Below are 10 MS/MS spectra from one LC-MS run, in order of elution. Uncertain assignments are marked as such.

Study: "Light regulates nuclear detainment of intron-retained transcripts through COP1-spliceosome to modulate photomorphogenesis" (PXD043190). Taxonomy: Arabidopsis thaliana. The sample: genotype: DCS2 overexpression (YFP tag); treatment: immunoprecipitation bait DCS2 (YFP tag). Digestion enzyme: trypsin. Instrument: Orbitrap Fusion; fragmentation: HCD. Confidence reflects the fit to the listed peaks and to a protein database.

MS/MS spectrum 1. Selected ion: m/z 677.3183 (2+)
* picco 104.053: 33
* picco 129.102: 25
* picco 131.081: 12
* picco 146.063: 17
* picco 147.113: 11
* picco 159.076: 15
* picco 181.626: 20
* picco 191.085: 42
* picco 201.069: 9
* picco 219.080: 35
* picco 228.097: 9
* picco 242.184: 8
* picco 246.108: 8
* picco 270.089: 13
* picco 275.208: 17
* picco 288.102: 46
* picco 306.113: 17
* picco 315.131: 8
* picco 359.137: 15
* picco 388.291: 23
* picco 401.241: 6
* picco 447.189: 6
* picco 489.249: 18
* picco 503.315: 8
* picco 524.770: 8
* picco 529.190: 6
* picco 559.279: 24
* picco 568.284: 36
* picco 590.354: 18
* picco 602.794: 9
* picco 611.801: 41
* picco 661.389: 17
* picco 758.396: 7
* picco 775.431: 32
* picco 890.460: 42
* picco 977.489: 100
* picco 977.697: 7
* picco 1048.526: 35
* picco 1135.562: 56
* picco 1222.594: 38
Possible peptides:
1. MSSASDNASDLKK (confidence 0.99)
Cleavages seen: 12 of 12
Labelled peaks:
* picco 104.053: 33 Imm-M
* picco 129.102: 25 y1-H2O
* picco 131.081: 12 internal SA-CO
* picco 146.063: 17 none
* picco 147.113: 11 y1
* picco 159.076: 15 internal SA
* picco 181.626: 20 none
* picco 191.085: 42 a2
* picco 201.069: 9 b2-H2O
* picco 219.080: 35 b2
* picco 228.097: 9 internal SSA-H2O
* picco 242.184: 8 none
* picco 246.108: 8 internal SSA
* picco 270.089: 13 none
* picco 275.208: 17 y2
* picco 288.102: 46 b3-H2O
* picco 306.113: 17 b3
* picco 315.131: 8 none
* picco 359.137: 15 b4-H2O
* picco 388.291: 23 y3
* picco 401.241: 6 none
* picco 447.189: 6 none
* picco 489.249: 18 y9²⁺
* picco 503.315: 8 y4
* picco 524.770: 8 y10²⁺
* picco 529.190: 6 none
* picco 559.279: 24 y11-H2O²⁺
* picco 568.284: 36 y11²⁺
* picco 590.354: 18 y5
* picco 602.794: 9 y12-H2O²⁺
* picco 611.801: 41 y12²⁺
* picco 661.389: 17 y6
* picco 758.396: 7 none
* picco 775.431: 32 y7
* picco 890.460: 42 y8
* picco 977.489: 100 y9
* picco 977.697: 7 none
* picco 1048.526: 35 y10
* picco 1135.562: 56 y11
* picco 1222.594: 38 y12

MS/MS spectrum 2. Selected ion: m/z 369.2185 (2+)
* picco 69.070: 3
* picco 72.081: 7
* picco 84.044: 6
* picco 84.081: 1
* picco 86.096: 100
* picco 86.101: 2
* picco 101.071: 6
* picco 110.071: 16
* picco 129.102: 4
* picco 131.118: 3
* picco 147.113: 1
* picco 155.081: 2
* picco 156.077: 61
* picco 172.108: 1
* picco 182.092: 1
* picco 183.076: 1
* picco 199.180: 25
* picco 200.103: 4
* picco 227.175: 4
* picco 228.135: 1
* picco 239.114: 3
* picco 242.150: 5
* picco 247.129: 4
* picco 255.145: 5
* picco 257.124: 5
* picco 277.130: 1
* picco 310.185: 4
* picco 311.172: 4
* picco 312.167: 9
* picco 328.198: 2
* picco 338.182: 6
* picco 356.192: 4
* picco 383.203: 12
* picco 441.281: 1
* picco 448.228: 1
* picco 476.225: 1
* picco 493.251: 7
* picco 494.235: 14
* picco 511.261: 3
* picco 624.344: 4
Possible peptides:
1. ILQAGVH (confidence 0.99)
Cleavages seen: 6 of 6
Labelled peaks:
* picco 69.070: 3 none
* picco 72.081: 7 Imm-V
* picco 84.044: 6 Imm-Q-NH3
* picco 84.081: 1 none
* picco 86.096: 100 Imm-L/I
* picco 86.101: 2 none
* picco 101.071: 6 Imm-Q
* picco 110.071: 16 Imm-H
* picco 129.102: 4 none
* picco 131.118: 3 none
* picco 147.113: 1 none
* picco 155.081: 2 none
* picco 156.077: 61 y1
* picco 172.108: 1 internal QA-CO
* picco 182.092: 1 none
* picco 183.076: 1 none
* picco 199.180: 25 a2
* picco 200.103: 4 internal QA
* picco 227.175: 4 b2
* picco 228.135: 1 internal AGV
* picco 239.114: 3 none
* picco 242.150: 5 internal LQ
* picco 247.129: 4 none
* picco 255.145: 5 y2
* picco 257.124: 5 internal QAG
* picco 277.130: 1 none
* picco 310.185: 4 none
* picco 311.172: 4 none
* picco 312.167: 9 y3
* picco 328.198: 2 none
* picco 338.182: 6 none
* picco 356.192: 4 internal QAGV
* picco 383.203: 12 y4
* picco 441.281: 1 none
* picco 448.228: 1 none
* picco 476.225: 1 none
* picco 493.251: 7 none
* picco 494.235: 14 y5-NH3
* picco 511.261: 3 y5
* picco 624.344: 4 y6

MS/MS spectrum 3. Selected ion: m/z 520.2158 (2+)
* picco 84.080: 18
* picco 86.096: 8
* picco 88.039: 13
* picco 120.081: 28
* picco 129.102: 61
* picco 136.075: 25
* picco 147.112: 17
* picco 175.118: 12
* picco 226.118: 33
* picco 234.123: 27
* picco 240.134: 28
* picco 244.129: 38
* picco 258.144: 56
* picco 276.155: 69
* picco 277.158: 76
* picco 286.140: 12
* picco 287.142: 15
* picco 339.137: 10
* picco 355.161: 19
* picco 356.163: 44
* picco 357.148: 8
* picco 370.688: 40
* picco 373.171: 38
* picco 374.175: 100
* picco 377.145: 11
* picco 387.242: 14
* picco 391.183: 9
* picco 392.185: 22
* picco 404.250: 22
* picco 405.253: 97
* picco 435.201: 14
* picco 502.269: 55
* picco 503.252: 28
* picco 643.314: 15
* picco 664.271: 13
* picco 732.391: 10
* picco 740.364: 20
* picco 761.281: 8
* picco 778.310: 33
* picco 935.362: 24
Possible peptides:
1. NFNNDMER (confidence 0.80)
2. other (confidence 0.20)
Labelled peaks:
* picco 84.080: 18 none
* picco 86.096: 8 none
* picco 88.039: 13 Imm-D
* picco 120.081: 28 Imm-F
* picco 129.102: 61 none
* picco 136.075: 25 none
* picco 147.112: 17 none
* picco 175.118: 12 y1
* picco 226.118: 33 none
* picco 234.123: 27 a2
* picco 240.134: 28 none
* picco 244.129: 38 none
* picco 258.144: 56 none
* picco 276.155: 69 none
* picco 277.158: 76 none
* picco 286.140: 12 none
* picco 287.142: 15 none
* picco 339.137: 10 none
* picco 355.161: 19 none
* picco 356.163: 44 none
* picco 357.148: 8 none
* picco 370.688: 40 none
* picco 373.171: 38 none
* picco 374.175: 100 none
* picco 377.145: 11 none
* picco 387.242: 14 none
* picco 391.183: 9 none
* picco 392.185: 22 none
* picco 404.250: 22 none
* picco 405.253: 97 none
* picco 435.201: 14 y3
* picco 502.269: 55 none
* picco 503.252: 28 none
* picco 643.314: 15 none
* picco 664.271: 13 y5
* picco 732.391: 10 none
* picco 740.364: 20 none
* picco 761.281: 8 y6-NH3
* picco 778.310: 33 y6
* picco 935.362: 24 none

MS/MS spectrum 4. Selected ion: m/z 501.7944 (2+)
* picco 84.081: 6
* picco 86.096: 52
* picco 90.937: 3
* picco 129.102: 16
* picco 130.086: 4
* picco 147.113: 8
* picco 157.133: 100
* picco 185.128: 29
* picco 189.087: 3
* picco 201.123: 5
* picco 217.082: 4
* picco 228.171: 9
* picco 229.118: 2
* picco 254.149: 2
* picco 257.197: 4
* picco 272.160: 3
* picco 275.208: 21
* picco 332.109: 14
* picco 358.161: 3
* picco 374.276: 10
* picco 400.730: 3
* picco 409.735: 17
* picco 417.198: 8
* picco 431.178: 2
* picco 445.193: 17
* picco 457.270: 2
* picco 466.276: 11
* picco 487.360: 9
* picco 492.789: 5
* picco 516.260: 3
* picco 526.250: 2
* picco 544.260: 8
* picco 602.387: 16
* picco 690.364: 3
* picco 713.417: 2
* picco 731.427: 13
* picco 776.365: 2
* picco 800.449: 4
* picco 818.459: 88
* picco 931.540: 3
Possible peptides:
1. ALSEDIVKK (confidence 0.99)
Cleavages seen: 8 of 8
Labelled peaks:
* picco 84.081: 6 Imm-K-NH3
* picco 86.096: 52 Imm-L/I
* picco 90.937: 3 none
* picco 129.102: 16 y1-H2O
* picco 130.086: 4 y1-NH3
* picco 147.113: 8 y1
* picco 157.133: 100 a2
* picco 185.128: 29 b2
* picco 189.087: 3 internal SE-CO
* picco 201.123: 5 internal LS
* picco 217.082: 4 internal SE
* picco 228.171: 9 internal VK
* picco 229.118: 2 internal DI
* picco 254.149: 2 b3-H2O
* picco 257.197: 4 y2-H2O
* picco 272.160: 3 b3
* picco 275.208: 21 y2
* picco 332.109: 14 internal SED
* picco 358.161: 3 internal EDI
* picco 374.276: 10 y3
* picco 400.730: 3 y7-H2O²⁺
* picco 409.735: 17 y7²⁺
* picco 417.198: 8 none
* picco 431.178: 2 none
* picco 445.193: 17 internal LSED
* picco 457.270: 2 y8-H2O²⁺
* picco 466.276: 11 y8²⁺
* picco 487.360: 9 y4
* picco 492.789: 5 precursor-H2O²⁺
* picco 516.260: 3 none
* picco 526.250: 2 none
* picco 544.260: 8 none
* picco 602.387: 16 y5
* picco 690.364: 3 none
* picco 713.417: 2 y6-H2O
* picco 731.427: 13 y6
* picco 776.365: 2 none
* picco 800.449: 4 y7-H2O
* picco 818.459: 88 y7
* picco 931.540: 3 y8

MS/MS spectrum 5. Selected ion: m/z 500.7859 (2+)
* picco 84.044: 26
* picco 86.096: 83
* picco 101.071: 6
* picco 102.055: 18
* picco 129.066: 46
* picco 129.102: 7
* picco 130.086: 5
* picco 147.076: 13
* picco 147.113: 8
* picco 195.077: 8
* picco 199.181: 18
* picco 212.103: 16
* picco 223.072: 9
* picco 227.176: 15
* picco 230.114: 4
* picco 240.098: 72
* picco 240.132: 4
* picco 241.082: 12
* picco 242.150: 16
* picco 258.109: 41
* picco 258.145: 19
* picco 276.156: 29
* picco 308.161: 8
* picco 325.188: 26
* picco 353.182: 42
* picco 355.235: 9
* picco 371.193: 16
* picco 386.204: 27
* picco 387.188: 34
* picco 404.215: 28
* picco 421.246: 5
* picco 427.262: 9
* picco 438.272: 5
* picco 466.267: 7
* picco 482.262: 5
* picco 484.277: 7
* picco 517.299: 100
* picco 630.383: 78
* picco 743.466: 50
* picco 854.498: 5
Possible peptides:
1. EQIILQEK (confidence 0.99)
Cleavages seen: 6 of 7 | Species: Arabidopsis thaliana
Labelled peaks:
* picco 84.044: 26 Imm-E-H2O
* picco 86.096: 83 Imm-L/I
* picco 101.071: 6 Imm-Q
* picco 102.055: 18 a1
* picco 129.066: 46 none
* picco 129.102: 7 y1-H2O
* picco 130.086: 5 y1-NH3
* picco 147.076: 13 none
* picco 147.113: 8 y1
* picco 195.077: 8 none
* picco 199.181: 18 internal II-CO
* picco 212.103: 16 none
* picco 223.072: 9 none
* picco 227.176: 15 internal II
* picco 230.114: 4 a2
* picco 240.098: 72 b2-H2O
* picco 240.132: 4 none
* picco 241.082: 12 b2-NH3
* picco 242.150: 16 internal QI
* picco 258.109: 41 b2
* picco 258.145: 19 y2-H2O
* picco 276.156: 29 y2
* picco 308.161: 8 none
* picco 325.188: 26 none
* picco 353.182: 42 b3-H2O
* picco 355.235: 9 internal QII
* picco 371.193: 16 b3
* picco 386.204: 27 y3-H2O
* picco 387.188: 34 y3-NH3
* picco 404.215: 28 y3
* picco 421.246: 5 none
* picco 427.262: 9 y7-H2O²⁺
* picco 438.272: 5 none
* picco 466.267: 7 b4-H2O
* picco 482.262: 5 none
* picco 484.277: 7 b4
* picco 517.299: 100 y4
* picco 630.383: 78 y5
* picco 743.466: 50 y6
* picco 854.498: 5 y7-NH3

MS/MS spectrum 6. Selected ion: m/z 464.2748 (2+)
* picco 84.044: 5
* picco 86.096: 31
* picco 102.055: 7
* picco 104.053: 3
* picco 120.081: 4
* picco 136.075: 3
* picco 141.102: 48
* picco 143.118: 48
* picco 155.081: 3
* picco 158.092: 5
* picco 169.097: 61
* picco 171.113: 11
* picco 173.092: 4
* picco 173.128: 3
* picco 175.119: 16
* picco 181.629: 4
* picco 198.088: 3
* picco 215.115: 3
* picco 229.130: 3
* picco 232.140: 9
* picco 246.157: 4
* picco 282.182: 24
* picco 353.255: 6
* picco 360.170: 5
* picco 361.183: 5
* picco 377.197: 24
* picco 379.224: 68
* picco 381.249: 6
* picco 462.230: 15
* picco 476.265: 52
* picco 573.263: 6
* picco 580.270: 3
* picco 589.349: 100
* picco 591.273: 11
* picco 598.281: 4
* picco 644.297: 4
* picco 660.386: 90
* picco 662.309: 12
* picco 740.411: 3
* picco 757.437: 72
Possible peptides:
1. AVPALVMAR (confidence 0.99)
Cleavages seen: 7 of 8
Labelled peaks:
* picco 84.044: 5 none
* picco 86.096: 31 Imm-L/I
* picco 102.055: 7 none
* picco 104.053: 3 Imm-M
* picco 120.081: 4 none
* picco 136.075: 3 none
* picco 141.102: 48 internal PA-CO
* picco 143.118: 48 a2
* picco 155.081: 3 none
* picco 158.092: 5 y1-NH3
* picco 169.097: 61 internal PA
* picco 171.113: 11 b2
* picco 173.092: 4 none
* picco 173.128: 3 none
* picco 175.119: 16 y1
* picco 181.629: 4 none
* picco 198.088: 3 none
* picco 215.115: 3 none
* picco 229.130: 3 y2-NH3
* picco 232.140: 9 none
* picco 246.157: 4 y2
* picco 282.182: 24 internal PAL
* picco 353.255: 6 none
* picco 360.170: 5 y3-NH3
* picco 361.183: 5 none
* picco 377.197: 24 y3
* picco 379.224: 68 y7²⁺
* picco 381.249: 6 internal VPAL
* picco 462.230: 15 none
* picco 476.265: 52 y4
* picco 573.263: 6 none
* picco 580.270: 3 none
* picco 589.349: 100 y5
* picco 591.273: 11 none
* picco 598.281: 4 none
* picco 644.297: 4 none
* picco 660.386: 90 y6
* picco 662.309: 12 none
* picco 740.411: 3 y7-NH3
* picco 757.437: 72 y7

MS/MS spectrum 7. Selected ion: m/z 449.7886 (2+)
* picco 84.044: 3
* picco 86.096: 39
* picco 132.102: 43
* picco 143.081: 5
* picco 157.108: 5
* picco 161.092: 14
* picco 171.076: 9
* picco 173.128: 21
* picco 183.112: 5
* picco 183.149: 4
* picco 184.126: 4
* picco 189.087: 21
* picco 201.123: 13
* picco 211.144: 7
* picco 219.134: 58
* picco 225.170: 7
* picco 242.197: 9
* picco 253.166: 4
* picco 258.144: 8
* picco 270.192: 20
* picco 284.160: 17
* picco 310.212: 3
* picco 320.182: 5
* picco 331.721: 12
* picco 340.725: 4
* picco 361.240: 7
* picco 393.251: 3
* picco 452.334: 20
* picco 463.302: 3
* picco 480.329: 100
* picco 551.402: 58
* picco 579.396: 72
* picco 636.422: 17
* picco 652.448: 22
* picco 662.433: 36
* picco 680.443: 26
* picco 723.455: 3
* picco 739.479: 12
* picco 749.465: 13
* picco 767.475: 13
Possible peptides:
1. RIPLVTSL (confidence 0.99)
Cleavages seen: 5 of 7 | Species: Arabidopsis thaliana
Labelled peaks:
* picco 84.044: 3 none
* picco 86.096: 39 Imm-L/I
* picco 132.102: 43 y1
* picco 143.081: 5 none
* picco 157.108: 5 none
* picco 161.092: 14 internal TS-CO
* picco 171.076: 9 internal TS-H2O
* picco 173.128: 21 none
* picco 183.112: 5 none
* picco 183.149: 4 internal IP-CO
* picco 184.126: 4 none
* picco 189.087: 21 internal TS
* picco 201.123: 13 y2-H2O
* picco 211.144: 7 internal IP
* picco 219.134: 58 y2
* picco 225.170: 7 none
* picco 242.197: 9 a2
* picco 253.166: 4 b2-NH3
* picco 258.144: 8 none
* picco 270.192: 20 b2
* picco 284.160: 17 none
* picco 310.212: 3 internal PLV
* picco 320.182: 5 y3
* picco 331.721: 12 b6-H2O²⁺
* picco 340.725: 4 b6²⁺
* picco 361.240: 7 none
* picco 393.251: 3 none
* picco 452.334: 20 a4
* picco 463.302: 3 b4-NH3
* picco 480.329: 100 b4
* picco 551.402: 58 a5
* picco 579.396: 72 b5
* picco 636.422: 17 none
* picco 652.448: 22 a6
* picco 662.433: 36 b6-H2O
* picco 680.443: 26 b6
* picco 723.455: 3 none
* picco 739.479: 12 a7
* picco 749.465: 13 b7-H2O
* picco 767.475: 13 b7

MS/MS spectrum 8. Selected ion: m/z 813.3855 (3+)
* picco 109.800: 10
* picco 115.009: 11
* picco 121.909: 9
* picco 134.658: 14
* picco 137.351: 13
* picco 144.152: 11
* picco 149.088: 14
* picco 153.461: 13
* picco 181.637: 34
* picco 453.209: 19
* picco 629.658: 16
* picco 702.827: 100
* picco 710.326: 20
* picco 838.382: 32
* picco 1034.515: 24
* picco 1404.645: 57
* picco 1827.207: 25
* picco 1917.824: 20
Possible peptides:
1. VHDTAWQPVPPEEFESSPVMR (confidence 0.60)
2. other (confidence 0.40)
Labelled peaks:
* picco 109.800: 10 none
* picco 115.009: 11 none
* picco 121.909: 9 none
* picco 134.658: 14 none
* picco 137.351: 13 none
* picco 144.152: 11 none
* picco 149.088: 14 none
* picco 153.461: 13 none
* picco 181.637: 34 none
* picco 453.209: 19 b4
* picco 629.658: 16 none
* picco 702.827: 100 y12²⁺
* picco 710.326: 20 b6
* picco 838.382: 32 b7
* picco 1034.515: 24 none
* picco 1404.645: 57 y12
* picco 1827.207: 25 none
* picco 1917.824: 20 none

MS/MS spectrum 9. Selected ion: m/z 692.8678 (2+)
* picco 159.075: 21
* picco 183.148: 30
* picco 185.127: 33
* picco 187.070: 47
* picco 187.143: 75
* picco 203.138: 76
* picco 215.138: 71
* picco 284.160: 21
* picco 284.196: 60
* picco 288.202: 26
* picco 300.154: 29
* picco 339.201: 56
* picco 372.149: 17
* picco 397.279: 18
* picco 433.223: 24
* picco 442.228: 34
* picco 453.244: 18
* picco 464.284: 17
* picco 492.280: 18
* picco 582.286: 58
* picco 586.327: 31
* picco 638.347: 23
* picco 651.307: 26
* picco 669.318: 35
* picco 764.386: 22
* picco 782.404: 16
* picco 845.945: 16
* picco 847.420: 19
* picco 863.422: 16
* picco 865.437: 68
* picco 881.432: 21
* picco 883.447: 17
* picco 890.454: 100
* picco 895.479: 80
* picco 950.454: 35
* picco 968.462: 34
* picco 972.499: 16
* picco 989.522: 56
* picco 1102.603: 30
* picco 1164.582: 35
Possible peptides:
1. EGLPIQNESITLA (confidence 0.99)
Cleavages seen: 6 of 12
Labelled peaks:
* picco 159.075: 21 a2
* picco 183.148: 30 none
* picco 185.127: 33 y2-H2O
* picco 187.070: 47 b2
* picco 187.143: 75 none
* picco 203.138: 76 y2
* picco 215.138: 71 none
* picco 284.160: 21 none
* picco 284.196: 60 none
* picco 288.202: 26 none
* picco 300.154: 29 b3
* picco 339.201: 56 internal PIQ
* picco 372.149: 17 internal QNE
* picco 397.279: 18 none
* picco 433.223: 24 none
* picco 442.228: 34 none
* picco 453.244: 18 internal PIQN
* picco 464.284: 17 none
* picco 492.280: 18 b5-H2O
* picco 582.286: 58 internal PIQNE
* picco 586.327: 31 none
* picco 638.347: 23 b6
* picco 651.307: 26 none
* picco 669.318: 35 internal PIQNES
* picco 764.386: 22 none
* picco 782.404: 16 none
* picco 845.945: 16 none
* picco 847.420: 19 none
* picco 863.422: 16 b8-H2O
* picco 865.437: 68 none
* picco 881.432: 21 b8
* picco 883.447: 17 none
* picco 890.454: 100 none
* picco 895.479: 80 none
* picco 950.454: 35 b9-H2O
* picco 968.462: 34 b9
* picco 972.499: 16 none
* picco 989.522: 56 none
* picco 1102.603: 30 none
* picco 1164.582: 35 b11-H2O

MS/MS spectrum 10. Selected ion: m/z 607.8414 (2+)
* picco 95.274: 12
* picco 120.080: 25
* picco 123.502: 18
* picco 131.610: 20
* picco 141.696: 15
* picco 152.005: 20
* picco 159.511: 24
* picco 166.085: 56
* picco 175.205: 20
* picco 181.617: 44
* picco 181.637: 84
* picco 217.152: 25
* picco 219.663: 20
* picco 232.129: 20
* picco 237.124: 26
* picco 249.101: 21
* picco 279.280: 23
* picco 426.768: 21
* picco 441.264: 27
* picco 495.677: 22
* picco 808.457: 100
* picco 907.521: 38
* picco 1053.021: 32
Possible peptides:
1. APIQVALDVAAF (confidence 0.90)
Cleavages seen: 4 of 11
Labelled peaks:
* picco 95.274: 12 none
* picco 120.080: 25 Imm-F
* picco 123.502: 18 none
* picco 131.610: 20 none
* picco 141.696: 15 none
* picco 152.005: 20 none
* picco 159.511: 24 none
* picco 166.085: 56 y1
* picco 175.205: 20 none
* picco 181.617: 44 none
* picco 181.637: 84 none
* picco 217.152: 25 none
* picco 219.663: 20 none
* picco 232.129: 20 none
* picco 237.124: 26 y2
* picco 249.101: 21 none
* picco 279.280: 23 none
* picco 426.768: 21 none
* picco 441.264: 27 none
* picco 495.677: 22 none
* picco 808.457: 100 b8
* picco 907.521: 38 b9
* picco 1053.021: 32 none